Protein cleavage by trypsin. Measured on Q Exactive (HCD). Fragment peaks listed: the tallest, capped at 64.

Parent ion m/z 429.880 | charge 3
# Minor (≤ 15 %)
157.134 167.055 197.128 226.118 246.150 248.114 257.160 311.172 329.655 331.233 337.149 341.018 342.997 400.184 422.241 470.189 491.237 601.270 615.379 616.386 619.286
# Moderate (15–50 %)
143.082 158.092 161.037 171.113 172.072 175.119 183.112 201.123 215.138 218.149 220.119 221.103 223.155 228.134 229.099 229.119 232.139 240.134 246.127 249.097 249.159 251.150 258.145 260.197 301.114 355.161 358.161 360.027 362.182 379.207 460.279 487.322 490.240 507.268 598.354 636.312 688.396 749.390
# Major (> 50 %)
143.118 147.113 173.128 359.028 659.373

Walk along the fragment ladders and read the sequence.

The neutral mass of the precursor (m/z 429.880, 3+) is 1286.618 Da.

Here is the y series, read from the C-terminus and starting from water plus a proton (19.018):
y1 175.119: +156.101 = R
y2 232.139: +57.020 = G
y3 379.207: +147.068 = F
y4 507.268: +128.061 = Q
y5 636.312: +129.044 = E
y6 749.390: +113.078 = L/I
Gap between the last y ion and the whole peptide (MH+): 538.24 = residues not identified by this step

From these steps alone: {538.24}LEQFGR. L = Leu or Ile.

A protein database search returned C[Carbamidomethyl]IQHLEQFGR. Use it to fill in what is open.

Gap 538.24 -> C[Carbamidomethyl]IQH (538.232)
Its calculated mass is 1286.619 Da, and the precursor gives 1286.618.

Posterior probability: 99%
Peaks accounted for:
| m/z | ion |
|---|---|
| 158.092 | y1-NH3 |
| 175.119 | y1 |
| 232.139 | y2 |
| 246.127 | a2 |
| 362.182 | y3-NH3 |
| 379.207 | y3 |
| 490.240 | y4-NH3 |
| 507.268 | y4 |
| 619.286 | y5-NH3 |
| 636.312 | y5 |
| 749.390 | y6 |